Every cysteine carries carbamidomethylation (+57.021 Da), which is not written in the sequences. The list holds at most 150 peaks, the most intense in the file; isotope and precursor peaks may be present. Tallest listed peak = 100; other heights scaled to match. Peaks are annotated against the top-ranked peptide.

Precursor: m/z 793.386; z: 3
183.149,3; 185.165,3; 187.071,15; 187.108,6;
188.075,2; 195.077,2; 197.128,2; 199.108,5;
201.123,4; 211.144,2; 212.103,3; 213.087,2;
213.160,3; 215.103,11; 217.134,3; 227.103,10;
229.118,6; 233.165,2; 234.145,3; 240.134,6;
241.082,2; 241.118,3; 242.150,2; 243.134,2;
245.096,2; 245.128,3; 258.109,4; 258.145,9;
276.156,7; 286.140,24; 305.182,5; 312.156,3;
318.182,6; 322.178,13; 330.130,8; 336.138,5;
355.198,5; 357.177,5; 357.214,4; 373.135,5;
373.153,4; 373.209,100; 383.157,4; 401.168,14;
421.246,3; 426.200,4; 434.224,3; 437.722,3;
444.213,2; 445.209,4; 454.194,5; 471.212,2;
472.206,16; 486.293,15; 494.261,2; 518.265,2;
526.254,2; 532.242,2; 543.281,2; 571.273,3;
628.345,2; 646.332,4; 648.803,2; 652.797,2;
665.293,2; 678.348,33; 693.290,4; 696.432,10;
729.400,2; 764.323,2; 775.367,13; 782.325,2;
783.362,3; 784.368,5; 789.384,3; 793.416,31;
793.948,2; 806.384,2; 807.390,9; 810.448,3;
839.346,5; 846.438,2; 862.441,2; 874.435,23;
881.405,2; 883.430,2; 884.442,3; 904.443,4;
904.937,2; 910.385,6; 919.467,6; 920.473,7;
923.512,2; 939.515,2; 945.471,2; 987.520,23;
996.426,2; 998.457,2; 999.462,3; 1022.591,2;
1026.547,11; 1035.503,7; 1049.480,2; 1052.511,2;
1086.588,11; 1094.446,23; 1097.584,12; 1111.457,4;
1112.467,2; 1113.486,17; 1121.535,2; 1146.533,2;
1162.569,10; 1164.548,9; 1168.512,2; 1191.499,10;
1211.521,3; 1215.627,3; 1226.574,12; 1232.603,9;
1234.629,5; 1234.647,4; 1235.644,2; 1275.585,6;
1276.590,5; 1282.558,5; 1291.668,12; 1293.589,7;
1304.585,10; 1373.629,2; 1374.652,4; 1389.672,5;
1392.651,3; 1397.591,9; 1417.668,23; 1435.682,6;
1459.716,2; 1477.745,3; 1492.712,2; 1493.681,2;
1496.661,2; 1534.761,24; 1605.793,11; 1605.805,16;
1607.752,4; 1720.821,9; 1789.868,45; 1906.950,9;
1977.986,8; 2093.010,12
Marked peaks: 183.149 [int. PL-CO] | 187.071 [b2] | 187.108 [y3^2] | 188.075 [b2 M+1] | 199.108 [int. PE-CO] | 211.144 [int. PL] | 212.103 [int. NP] | 215.103 [int. DV] | 227.103 [int. PE] | 258.145 [a3] | 276.156 [y2] | 286.140 [b3] | 330.130 [int. DVD] | 355.198 [y3-H2O] | 373.209 [y3] | 383.157 [b4-H2O] | 401.168 [b4] | 444.213 [a5] | 454.194 [b5-H2O] | 472.206 [b5] | 486.293 [y4] | 543.281 [a6] | 571.273 [b6] | 646.332 [y12^2] | 696.432 [y6] | 904.443 [y16^2] | 904.937 [y16^2 M+1] | 939.515 [y8] | 945.471 [y17-NH3^2] | 1026.547 [y9] | 1097.584 [y10] | 1234.647 [y11] | 1235.644 [y11 M+1] | 1291.668 [y12] | 1477.745 [y13] | 1534.761 [y14] | 1605.805 [y15] | 1789.868 [y16-H2O] | 1906.950 [y17] | 1977.986 [y18] | 2093.010 [y19]
Likeliest peptide: ADVDAVW(+15.99)AGWGHASENPLLPEK (0.90)
PTMs: oxidation on W7
Bond coverage: 17 of 21
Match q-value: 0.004
Protein match: Acetyl-CoA carboxylase (ACC1, Q00955)
Protein positions: 141-162
Organism: Saccharomyces cerevisiae
Order not shown by the fragments: A1-D2, E15-N16, P17-L18, E21-K22

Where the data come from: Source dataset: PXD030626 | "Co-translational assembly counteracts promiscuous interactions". Taxon: Saccharomyces cerevisiae. Recorded for this sample: material: affinity pull-down eluate. Enzyme: trypsin. MS instrument: Orbitrap Fusion Lumos. The peak lists were processed by MaxQuant, which moves fragments of known charge to their 1+ m/z.